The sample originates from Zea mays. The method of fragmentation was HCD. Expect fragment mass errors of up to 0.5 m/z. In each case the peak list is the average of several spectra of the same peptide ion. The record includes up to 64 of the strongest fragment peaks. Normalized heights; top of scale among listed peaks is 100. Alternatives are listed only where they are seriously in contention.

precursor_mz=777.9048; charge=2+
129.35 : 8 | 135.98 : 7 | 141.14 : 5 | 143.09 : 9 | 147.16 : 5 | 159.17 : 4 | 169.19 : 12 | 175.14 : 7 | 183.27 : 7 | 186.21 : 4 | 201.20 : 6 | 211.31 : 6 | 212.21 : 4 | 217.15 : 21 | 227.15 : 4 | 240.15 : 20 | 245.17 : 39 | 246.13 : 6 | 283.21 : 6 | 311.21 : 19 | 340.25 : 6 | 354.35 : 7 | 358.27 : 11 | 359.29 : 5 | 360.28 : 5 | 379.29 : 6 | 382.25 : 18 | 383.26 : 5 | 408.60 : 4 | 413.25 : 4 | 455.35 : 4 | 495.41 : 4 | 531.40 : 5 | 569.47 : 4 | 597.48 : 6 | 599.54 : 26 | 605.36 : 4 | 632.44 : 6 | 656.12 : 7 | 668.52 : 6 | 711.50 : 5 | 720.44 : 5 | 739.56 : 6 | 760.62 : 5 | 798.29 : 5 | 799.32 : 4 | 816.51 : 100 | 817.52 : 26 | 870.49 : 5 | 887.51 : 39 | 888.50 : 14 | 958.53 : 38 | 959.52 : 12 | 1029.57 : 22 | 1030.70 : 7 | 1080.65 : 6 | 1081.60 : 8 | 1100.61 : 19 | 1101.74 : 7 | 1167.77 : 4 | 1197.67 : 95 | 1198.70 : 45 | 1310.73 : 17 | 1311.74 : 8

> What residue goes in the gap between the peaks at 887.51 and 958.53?
Gap of 71.02 observed, consistent with residue mass 71.04 for alanine (A).

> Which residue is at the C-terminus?
Residue: arginine (R).

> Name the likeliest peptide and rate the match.
FPLPAAAAPSTGGGGGAR, probability 0.99

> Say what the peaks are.
175.14 y1
217.15 a2
227.15 b2-18
245.17 b2
340.25 b3-18
358.27 b3
455.35 b4
531.40 y7
569.47 a6
597.48 b6
599.54 y15^2
632.44 y8
668.52 b7
711.50 a8
739.56 b8
816.51 y10
817.52 y10+i
870.49 y11-17
887.51 y11
888.50 y11+i
958.53 y12
959.52 y12+i
1029.57 y13
1030.70 y13+i
1081.60 b12
1100.61 y14
1101.74 y14+i
1197.67 y15
1198.70 y15+i
1310.73 y16
1311.74 y16+i

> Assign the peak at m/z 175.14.
The ion at m/z 175.14 is y1, corresponding to the last residue (R), charge 1+.

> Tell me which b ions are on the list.
b2, b3, b4, b6, b7, b8 and b12.